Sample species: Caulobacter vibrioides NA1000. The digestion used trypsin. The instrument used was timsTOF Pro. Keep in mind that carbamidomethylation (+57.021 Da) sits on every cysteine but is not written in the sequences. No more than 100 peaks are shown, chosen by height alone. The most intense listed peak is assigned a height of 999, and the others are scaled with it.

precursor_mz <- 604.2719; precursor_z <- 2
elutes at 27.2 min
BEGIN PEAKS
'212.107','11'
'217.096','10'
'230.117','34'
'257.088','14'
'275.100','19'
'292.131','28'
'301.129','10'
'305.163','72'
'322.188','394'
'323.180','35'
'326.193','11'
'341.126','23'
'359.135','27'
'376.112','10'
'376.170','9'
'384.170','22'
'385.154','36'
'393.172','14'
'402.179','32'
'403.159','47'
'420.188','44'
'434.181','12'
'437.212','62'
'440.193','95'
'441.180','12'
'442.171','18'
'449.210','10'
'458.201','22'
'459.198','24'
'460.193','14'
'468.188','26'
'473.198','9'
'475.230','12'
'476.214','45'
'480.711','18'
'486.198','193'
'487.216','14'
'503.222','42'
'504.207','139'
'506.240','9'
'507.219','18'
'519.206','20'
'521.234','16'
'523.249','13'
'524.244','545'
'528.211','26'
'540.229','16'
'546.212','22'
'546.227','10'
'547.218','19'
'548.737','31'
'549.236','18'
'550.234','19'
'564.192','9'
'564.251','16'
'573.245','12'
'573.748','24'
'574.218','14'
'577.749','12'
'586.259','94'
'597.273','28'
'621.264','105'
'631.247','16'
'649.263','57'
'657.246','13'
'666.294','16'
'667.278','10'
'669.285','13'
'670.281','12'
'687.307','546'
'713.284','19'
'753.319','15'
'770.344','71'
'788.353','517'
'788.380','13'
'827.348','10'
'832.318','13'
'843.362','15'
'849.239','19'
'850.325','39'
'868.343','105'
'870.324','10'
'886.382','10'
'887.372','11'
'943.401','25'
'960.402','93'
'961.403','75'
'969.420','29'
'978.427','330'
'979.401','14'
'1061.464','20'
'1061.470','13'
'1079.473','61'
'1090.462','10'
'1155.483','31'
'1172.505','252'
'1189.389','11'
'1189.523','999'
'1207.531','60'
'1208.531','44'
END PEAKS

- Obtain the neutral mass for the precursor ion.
  1206.529 Da, where the mass equals 2 times (m/z − 1.00728).

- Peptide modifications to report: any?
  Yes, list oxidation to kynurenine on W3.

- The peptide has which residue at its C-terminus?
  Arginine [R].

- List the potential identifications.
  QTW[+3.9949]TYSDFR
Estimated probability: 90%

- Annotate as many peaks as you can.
  687.31  y5
524.24  y4
788.35  y6
322.19  y2
978.43  y7
504.21  b4-NH3
868.34  b7-H2O
305.16  y2-NH3
770.34  y6-H2O
437.21  y3
1079.47  y8
1207.53  p
403.16  b3-NH3
1208.53  p M+1
420.19  b3
503.22  b4-H2O
402.18  b3-H2O
507.22  y4-NH3
480.71  y7-H2O++
521.23  b4
666.29  b5-H2O
753.32  b6-H2O
393.17  int(TW[+3.9949]T)
1061.47  y8-H2O
667.28  b5-NH3
506.24  y4-H2O

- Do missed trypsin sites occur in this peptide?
  There are none.